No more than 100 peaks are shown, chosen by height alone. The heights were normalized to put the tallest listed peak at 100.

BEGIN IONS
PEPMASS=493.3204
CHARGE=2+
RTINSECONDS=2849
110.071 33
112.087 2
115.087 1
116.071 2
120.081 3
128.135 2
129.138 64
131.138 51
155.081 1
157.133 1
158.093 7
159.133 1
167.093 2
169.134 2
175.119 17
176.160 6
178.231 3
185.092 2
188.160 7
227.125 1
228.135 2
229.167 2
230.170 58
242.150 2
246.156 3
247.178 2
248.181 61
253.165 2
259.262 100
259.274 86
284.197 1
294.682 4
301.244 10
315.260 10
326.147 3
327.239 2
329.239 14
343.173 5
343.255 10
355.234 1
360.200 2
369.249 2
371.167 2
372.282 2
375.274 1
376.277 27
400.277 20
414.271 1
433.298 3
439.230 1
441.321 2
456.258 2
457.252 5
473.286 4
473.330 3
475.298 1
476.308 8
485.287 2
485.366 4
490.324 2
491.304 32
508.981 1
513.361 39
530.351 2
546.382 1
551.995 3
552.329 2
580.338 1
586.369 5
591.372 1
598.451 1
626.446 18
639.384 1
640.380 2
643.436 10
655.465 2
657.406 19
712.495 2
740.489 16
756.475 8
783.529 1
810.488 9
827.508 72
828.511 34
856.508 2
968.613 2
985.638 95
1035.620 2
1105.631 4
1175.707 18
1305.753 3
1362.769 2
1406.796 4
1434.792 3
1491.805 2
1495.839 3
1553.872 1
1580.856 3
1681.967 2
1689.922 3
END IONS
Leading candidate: [TMT6plex]-VALLNAR
Posterior probability: 0.99
Molecular formula: C41[13C]4H81N12[15N]O11
Precursor mass error: -2.1 ppm
Intensity explained: 42%
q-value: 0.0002
Protein's organism: Bacillus subtilis
Observed mass: 984.626 Da
Order not shown by the fragments: none
What each peak is:
y1: 175.119
y2: 246.156
y3: 360.200
y4: 473.286
y5: 586.369
y6: 657.406
b1: 329.239
b2: 400.277
b3: 513.361
b4: 626.446
b5: 740.489
y1-17: 158.093
y3-17: 343.173
y4-17: 456.258
y6-17: 640.380
a1: 301.244
a2: 372.282
a3: 485.366
a4: 598.451
a5: 712.495
precursor: 985.638
imm. R-17: 112.087
cleaved tag: 230.170
reporter ion: 128.135
reporter ion: 129.138
reporter ion: 131.138

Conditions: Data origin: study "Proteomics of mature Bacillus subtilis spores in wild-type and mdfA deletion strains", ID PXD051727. The material is from Bacillus subtilis PY79. Experimental condition: strain: PY79; material: mature spores; extract: high pH reversed-phase peptide fraction; fraction: 7. Enzymatic digestion was performed using trypsin. Acquired on Orbitrap Fusion.